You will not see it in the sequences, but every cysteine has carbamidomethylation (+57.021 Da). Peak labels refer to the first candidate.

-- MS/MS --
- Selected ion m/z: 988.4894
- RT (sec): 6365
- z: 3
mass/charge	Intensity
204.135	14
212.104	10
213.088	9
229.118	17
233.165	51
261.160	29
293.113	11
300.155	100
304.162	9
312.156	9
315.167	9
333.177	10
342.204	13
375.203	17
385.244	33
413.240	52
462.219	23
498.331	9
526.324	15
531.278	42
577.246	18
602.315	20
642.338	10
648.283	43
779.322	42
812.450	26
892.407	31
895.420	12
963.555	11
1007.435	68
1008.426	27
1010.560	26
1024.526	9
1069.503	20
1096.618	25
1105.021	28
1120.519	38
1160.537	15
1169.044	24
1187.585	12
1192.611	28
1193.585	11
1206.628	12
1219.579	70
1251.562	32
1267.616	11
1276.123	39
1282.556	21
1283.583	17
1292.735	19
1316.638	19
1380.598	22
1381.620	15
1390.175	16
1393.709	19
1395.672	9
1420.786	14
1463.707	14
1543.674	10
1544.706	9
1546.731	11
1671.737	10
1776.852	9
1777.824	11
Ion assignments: 204.135 is y2 +GK; 333.177 is y3 +E; 462.219 is y4 +E; 577.246 is y5 +D; 648.283 is y6 +A; 779.322 is y7 +M; 892.407 is y8 +L; 1007.435 is y9 +D; 1120.519 is y10 +I; 1251.562 is y11 +M; 1380.598 is y12 +E; 1543.674 is y13 +Y; 1671.737 is y15 +GA; 1069.503 is y19^2+; 1105.021 is y20^2+ +A; 1169.044 is y21^2+ +Q; 1219.579 is y22^2+ +T; 1276.123 is y23^2+ +L; 1390.175 is y25^2+ +DI; 300.155 is b3 +ALD; 413.240 is b4 +I; 526.324 is b5 +L; 1096.618 is b10; 1292.735 is b12 +PV; 1420.786 is b14 +GA; 315.167 is y3-H2O; 1160.537 is y21-NH3^2+; 1267.616 is y23-NH3^2+; 385.244 is a4; 498.331 is a5; 229.118 is int. LD; 293.113 is int. YE; 342.204 is int. LDI
Interpretation: ALDILTQANRPVGAYEMIDLMADEEGK
Certainty: secure, 99%
Calculated mass: 2962.4416 Da
Mass error: +1.6 ppm
Share of listed intensity explained: 63%
Observed mass: 2962.446 Da
Residues whose order the peaks leave open: A1-L2, N9-R10, P11-V12, G13-A14, G26-K27

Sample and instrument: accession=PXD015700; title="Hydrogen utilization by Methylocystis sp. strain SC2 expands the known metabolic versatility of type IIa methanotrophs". Derived from Methylocystis hydrogenophila. Recorded for this sample: strain: SC2; material: cells. For digestion, trypsin was used. Note that the instrument was Q Exactive.